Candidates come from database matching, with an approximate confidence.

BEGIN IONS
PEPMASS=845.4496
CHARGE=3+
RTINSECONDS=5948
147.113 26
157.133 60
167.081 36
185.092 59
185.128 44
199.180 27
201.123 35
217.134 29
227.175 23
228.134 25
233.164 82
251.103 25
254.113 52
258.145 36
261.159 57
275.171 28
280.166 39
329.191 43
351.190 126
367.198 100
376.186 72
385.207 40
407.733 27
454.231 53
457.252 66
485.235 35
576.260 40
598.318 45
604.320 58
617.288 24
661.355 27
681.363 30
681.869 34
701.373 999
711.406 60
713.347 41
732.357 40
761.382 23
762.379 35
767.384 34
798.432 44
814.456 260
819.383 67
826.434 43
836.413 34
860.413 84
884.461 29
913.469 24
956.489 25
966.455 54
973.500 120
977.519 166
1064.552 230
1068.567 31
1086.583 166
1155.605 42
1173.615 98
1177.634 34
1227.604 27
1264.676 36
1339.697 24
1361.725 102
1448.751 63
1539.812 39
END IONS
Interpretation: FLDPTGTQLISPSLSYLPFGAGPR
Confidence: very strong, 99%
Lower-ranked matches: -
Chemical formula: C118H180N28O34 | Calculated monoisotopic mass: 2533.3217 Da | Bonds covered: 16 of 23 | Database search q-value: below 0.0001 | Protein's organism: Bos taurus | Measured neutral mass: 2533.327 Da
Fragment assignments:
  167.081 internal SP-H2O
  185.092 internal SP
  199.180 internal LI-CO
  201.123 internal IS
  227.175 internal LI
  233.164 a2
  251.103 internal SY
  261.159 b2
  329.191 y3
  351.190 y7^2
  376.186 b3
  385.207 internal ISPS
  407.733 y8^2
  457.252 y5
  485.235 internal PTGTQ
  598.318 internal PTGTQL
  604.320 y6
  661.355 internal PSLSYL
  681.363 y13^2
  681.869 y13^2 isotope
  701.373 y7
  732.357 b7
  814.456 y8
  860.413 b8
  973.500 b9
  977.519 y9
  1064.552 y10
  1068.567 b10-H2O
  1086.583 b10
  1155.605 b11-H2O
  1173.615 b11
  1177.634 y11
  1264.676 y12
  1339.697 b13-H2O
  1361.725 y13
  1448.751 y14
  1539.812 b15-H2O

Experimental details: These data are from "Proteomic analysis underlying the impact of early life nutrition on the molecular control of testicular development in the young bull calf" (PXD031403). The sample was sourced from Bos taurus. Holstein bull calves were fed a high or moderate plane of nutrition for the first 12 weeks of life. Testes parenchyma proteomes were compared to see how early life nutrition affects testicular development. The sample: material: testes parenchyma. Proteolytic enzyme: trypsin. MS instrument: Q Exactive | fragmentation: HCD.